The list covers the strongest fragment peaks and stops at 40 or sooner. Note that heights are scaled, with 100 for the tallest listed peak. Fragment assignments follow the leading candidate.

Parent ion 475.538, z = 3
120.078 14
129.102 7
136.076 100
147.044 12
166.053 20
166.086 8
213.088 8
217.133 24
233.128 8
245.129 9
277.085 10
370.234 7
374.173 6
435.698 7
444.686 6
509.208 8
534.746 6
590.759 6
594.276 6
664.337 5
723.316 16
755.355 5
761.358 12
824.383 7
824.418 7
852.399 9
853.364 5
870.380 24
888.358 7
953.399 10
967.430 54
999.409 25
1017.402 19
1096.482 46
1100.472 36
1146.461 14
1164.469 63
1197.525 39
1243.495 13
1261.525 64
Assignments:
136.08: immonium Y
1261.53: y10
1164.47: y9
1197.53: y10-64
1100.47: y9-64
999.41: y8-18
217.13: internal PF-28
166.05: y1
1017.40: y8
1146.46: y9-18
1243.50: y10-18
277.09: y2-18
245.13: internal PF
233.13: a2
509.21: y8^2
888.36: y7
444.69: y7^2
374.17: b6-17^2
Possible identities:
- YPFEARNHDEM(ox) | very strong
Monoisotopic mass: 1423.5827 Da | Bonds covered: 5 of 10 | From protein: Intersectin-2 (ITSN2, Q9NZM3) | Taxon: Homo sapiens | Measured neutral mass: 1423.592 Da

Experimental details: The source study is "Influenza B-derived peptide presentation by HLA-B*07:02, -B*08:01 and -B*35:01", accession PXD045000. The sample under study is from Homo sapiens. Recorded for this sample: strain: C1R.B*35:01; material: B-lymphoblastoid cells; genotype: transfected with HLA-B*35:01; treatment: uninfected; extract: HLA class I peptides immunopurified with W6/32 antibody; fraction: pool 5. Digestion: none; peptides measured without protease treatment. Which instrument? Q Exactive.